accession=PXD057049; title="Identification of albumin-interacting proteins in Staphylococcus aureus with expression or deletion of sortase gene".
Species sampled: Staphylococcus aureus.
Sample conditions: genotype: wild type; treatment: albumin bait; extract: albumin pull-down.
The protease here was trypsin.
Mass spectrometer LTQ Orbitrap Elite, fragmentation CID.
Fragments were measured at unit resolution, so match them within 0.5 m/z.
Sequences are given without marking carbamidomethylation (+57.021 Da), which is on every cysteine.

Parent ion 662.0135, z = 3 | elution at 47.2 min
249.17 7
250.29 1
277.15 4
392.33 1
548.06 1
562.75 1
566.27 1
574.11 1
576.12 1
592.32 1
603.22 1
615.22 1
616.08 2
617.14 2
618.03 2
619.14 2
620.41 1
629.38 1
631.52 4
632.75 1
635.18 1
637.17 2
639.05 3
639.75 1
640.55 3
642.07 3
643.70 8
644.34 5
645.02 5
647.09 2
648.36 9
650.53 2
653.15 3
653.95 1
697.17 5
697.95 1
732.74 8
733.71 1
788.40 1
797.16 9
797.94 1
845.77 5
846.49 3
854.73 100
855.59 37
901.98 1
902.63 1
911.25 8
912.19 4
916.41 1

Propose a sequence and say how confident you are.
YLDEALEEYINDLKKK - 0.99

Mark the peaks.
640.55: y10^2
697.17: y11^2
732.74: y12^2
797.16: y13^2
854.73: y14^2
277.15: b2
249.17: a2

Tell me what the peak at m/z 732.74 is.
m/z 732.74: y12^2, the last 12 residues (ALEEYINDLKKK), charge 2+.

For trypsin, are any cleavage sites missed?
Count: 2. Location: after K14 and K15.